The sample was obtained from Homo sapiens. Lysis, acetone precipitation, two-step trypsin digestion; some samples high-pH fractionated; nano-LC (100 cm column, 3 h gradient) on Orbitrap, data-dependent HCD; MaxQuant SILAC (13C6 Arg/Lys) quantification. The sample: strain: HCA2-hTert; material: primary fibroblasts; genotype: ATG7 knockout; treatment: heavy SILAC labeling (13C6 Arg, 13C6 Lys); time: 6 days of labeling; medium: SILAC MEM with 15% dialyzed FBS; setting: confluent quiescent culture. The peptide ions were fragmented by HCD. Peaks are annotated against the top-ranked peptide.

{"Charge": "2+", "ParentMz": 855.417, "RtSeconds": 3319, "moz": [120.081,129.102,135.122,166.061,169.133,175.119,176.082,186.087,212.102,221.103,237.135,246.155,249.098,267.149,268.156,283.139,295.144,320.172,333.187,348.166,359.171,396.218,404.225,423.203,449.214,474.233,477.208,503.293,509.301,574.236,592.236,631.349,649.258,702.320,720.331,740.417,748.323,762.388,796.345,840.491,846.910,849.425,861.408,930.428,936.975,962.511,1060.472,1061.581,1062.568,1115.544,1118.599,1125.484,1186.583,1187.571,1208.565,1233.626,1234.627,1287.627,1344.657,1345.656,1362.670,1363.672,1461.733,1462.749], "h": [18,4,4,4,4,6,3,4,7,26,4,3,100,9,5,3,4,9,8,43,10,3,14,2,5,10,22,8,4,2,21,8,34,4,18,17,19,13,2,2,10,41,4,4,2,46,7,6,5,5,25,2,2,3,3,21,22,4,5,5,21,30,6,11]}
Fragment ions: y1 175.119 | y2 246.155 | y3 333.187 | y4 404.225 | y5 503.293 | y6 631.349 | y7 762.388 | y8 849.425 | y9 962.511 | y10 1061.581 | y11 1118.599 | y12 1233.626 | y13 1362.670 | y14 1461.733 | b2 249.098 | b3 348.166 | b4 477.208 | b5 592.236 | b6 649.258 | b7 748.323 | b8 861.408 | y13-H2O 1344.657 | b9-H2O 930.428 | a2 221.103 | a3 320.172 | a4 449.214 | a7 720.331 | parent-NH3++ 846.910 | HV internal 237.135 | y12 13C 1234.627 | y13-H2O 13C 1345.656 | y13 13C 1363.672
ID: [Gln->pyro-Glu]-QHVEDGVLSMQVASAR
Confidence: 99%
Next best: none
Calculated monoisotopic mass: 1708.8203 Da
Protein match: Cytoskeleton-associated protein 4 (CKAP4, Q07065)
Protein positions: 414-429
Protein's organism: Homo sapiens
Residues whose order the peaks leave open: Q1-H2